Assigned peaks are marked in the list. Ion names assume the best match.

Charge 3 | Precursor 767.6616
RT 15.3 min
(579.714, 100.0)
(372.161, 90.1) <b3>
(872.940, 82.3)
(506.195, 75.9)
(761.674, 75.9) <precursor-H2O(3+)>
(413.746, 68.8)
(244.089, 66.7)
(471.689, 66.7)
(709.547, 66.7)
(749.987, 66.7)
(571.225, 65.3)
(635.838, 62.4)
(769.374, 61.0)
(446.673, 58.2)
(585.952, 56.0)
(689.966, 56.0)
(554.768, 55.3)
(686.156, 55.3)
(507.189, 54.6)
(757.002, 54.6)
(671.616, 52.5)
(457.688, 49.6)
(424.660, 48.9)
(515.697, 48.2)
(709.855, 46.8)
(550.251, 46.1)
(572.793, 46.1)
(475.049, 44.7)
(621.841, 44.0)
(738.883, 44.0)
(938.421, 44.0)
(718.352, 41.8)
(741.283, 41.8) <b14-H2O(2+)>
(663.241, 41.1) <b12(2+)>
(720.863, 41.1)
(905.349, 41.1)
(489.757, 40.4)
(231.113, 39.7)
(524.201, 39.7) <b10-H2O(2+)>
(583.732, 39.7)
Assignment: SFHEESSSSSEMSSSGGHFGLK (60%) or anything else (40%)

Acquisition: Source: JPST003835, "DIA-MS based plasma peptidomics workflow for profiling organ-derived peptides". Species: Mus musculus. Sample conditions: material: muscle; extract: endogenous peptide extract. A protease was not used on the sample before the peptides were measured. The measurements were made on timsTOF HT.